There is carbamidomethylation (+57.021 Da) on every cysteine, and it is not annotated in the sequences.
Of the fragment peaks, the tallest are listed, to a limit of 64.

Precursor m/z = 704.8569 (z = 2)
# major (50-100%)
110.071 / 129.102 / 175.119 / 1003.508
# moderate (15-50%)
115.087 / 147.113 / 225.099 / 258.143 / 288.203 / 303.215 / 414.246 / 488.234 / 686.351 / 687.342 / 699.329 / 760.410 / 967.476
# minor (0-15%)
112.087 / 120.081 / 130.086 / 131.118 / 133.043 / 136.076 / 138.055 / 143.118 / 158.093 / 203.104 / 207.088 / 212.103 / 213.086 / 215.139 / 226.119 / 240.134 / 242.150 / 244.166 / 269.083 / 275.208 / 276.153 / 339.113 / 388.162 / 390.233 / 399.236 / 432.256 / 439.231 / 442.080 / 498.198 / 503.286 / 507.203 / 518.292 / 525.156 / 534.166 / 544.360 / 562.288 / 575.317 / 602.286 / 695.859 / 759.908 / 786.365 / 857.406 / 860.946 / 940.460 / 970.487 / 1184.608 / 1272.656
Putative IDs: {"HSTILASPNPDEK": "almost certain, 99%"}
Mods: none; Chemical formula: C60H97N17O22; Theoretical neutral mass: 1407.6994 Da; Error: -0.1 ppm; Explained intensity: 37%; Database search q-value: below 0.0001; Protein: Syntaxin-1A (STX1A, G1TDF1); Location: 86-98; Protein's organism: Oryctolagus cuniculus
Peak annotations: 110.071 is Imm-H, 129.102 is y1-H2O, 130.086 is y1-NH3, 147.113 is y1, 207.088 is b2-H2O, 225.099 is b2, 258.143 is y2-H2O, 276.153 is y2, 439.231 is b4, 488.234 is y4, 602.286 is y5, 695.859 is precursor-H2O++, 699.329 is y6, 786.365 is y7, 857.406 is y8, 970.487 is y9, 1184.608 is y11

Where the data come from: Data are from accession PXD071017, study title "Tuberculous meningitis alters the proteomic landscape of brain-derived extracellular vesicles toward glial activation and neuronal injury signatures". Organism(s): Oryctolagus cuniculus. Conditions of this sample: material: brain-derived extracellular vesicles. Digestion protease: trypsin. The instrument used was Orbitrap Exploris 240.